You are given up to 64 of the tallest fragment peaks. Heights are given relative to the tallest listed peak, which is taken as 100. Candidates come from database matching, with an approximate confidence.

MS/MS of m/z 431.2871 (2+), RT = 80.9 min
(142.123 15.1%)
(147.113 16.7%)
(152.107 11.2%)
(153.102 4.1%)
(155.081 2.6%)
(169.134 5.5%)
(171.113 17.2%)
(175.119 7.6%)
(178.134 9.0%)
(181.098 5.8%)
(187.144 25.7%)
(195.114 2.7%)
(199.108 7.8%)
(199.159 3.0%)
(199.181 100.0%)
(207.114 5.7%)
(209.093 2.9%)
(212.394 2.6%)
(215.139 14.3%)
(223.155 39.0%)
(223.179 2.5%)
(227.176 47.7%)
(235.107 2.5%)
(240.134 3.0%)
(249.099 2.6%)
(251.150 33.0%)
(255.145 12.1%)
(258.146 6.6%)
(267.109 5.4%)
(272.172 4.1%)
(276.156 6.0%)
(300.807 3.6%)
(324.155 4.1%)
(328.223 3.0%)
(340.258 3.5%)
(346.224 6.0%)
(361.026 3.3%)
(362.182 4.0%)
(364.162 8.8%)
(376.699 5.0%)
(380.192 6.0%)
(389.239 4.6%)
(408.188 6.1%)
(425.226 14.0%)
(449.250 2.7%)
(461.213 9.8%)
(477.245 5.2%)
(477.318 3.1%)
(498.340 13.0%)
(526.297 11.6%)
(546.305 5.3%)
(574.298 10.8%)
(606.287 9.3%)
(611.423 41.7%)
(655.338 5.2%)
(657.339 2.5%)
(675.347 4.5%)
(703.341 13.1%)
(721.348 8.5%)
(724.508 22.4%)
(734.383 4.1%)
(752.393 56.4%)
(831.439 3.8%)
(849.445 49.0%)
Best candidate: HLLLLPR
Assignment confidence: weak
Alternative assignments: HIIIIPR [weak]
I/L variants: identical fragment masses.
Observed mass: 860.560 Da
Assignments, taking the likeliest candidate: y1 (175.119), a2 (223.155), b2 (251.150), y2-NH3 (255.145), y2 (272.172), internal-LLL (340.258), b3-H2O (346.224), b4 (477.318), y4 (498.340), y5 (611.423), y6 (724.508)

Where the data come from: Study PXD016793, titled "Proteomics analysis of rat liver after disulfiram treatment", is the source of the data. Derived from Rattus norvegicus. Peptides were generated by digestion with trypsin. Data were collected with HCD fragmentation on Q Exactive.